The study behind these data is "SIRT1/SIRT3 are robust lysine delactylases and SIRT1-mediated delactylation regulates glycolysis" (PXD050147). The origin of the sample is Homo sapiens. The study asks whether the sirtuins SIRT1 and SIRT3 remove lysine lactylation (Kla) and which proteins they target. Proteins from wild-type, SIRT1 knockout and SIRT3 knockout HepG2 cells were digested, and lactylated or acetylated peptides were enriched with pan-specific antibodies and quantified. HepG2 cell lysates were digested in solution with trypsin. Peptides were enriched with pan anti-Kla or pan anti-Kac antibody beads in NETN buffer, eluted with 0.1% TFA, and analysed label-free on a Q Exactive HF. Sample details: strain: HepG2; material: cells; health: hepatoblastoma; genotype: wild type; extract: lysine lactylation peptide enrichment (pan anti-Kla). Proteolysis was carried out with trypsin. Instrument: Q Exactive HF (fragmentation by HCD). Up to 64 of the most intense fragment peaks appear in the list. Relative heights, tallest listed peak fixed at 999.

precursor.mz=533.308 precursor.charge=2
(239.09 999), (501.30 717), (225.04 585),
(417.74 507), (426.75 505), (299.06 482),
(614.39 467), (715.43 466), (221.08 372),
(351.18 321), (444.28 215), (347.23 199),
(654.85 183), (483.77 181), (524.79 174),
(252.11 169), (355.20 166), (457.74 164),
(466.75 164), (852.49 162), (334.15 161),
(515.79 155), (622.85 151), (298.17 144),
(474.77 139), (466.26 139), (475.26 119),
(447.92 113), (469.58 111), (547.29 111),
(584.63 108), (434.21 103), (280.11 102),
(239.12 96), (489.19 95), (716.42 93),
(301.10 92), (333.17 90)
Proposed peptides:
- VNHTLGPK[+72.0211]K (prob. 85%)
Modified residues: lactylation on K8; Formula: C47H80N14O14; Calculated mass: 1064.5978 Da; Protein match: General transcription factor 3C polypeptide 1 (GTF3C1, Q12789); Species: Homo sapiens; Order taken from the database: K8-K9
Marked peaks:
(239.09 999) "n/a", (501.30 717) "y4", (225.04 585) "n/a",
(417.74 507) "y7-H2O++", (426.75 505) "y7++", (299.06 482) "n/a",
(614.39 467) "y5", (715.43 466) "y6", (221.08 372) "n/a",
(351.18 321) "b3", (444.28 215) "y3", (347.23 199) "y2",
(654.85 183) "n/a", (483.77 181) "y8++", (524.79 174) "precursor-NH3++",
(252.11 169) "int. NH", (355.20 166) "int. GPK[+72.0211]", (457.74 164) "n/a",
(466.75 164) "n/a", (852.49 162) "y7", (334.15 161) "b3-NH3",
(515.79 155) "n/a", (622.85 151) "n/a", (298.17 144) "int. PK[+72.0211]",
(474.77 139) "y8-H2O++", (466.26 139) "n/a", (475.26 119) "y8-NH3++",
(447.92 113) "n/a", (469.58 111) "n/a", (547.29 111) "b5-H2O",
(584.63 108) "n/a", (434.21 103) "b4-H2O", (280.11 102) "n/a",
(239.12 96) "int. HT", (489.19 95) "n/a", (716.42 93) "n/a",
(301.10 92) "n/a", (333.17 90) "b3-H2O"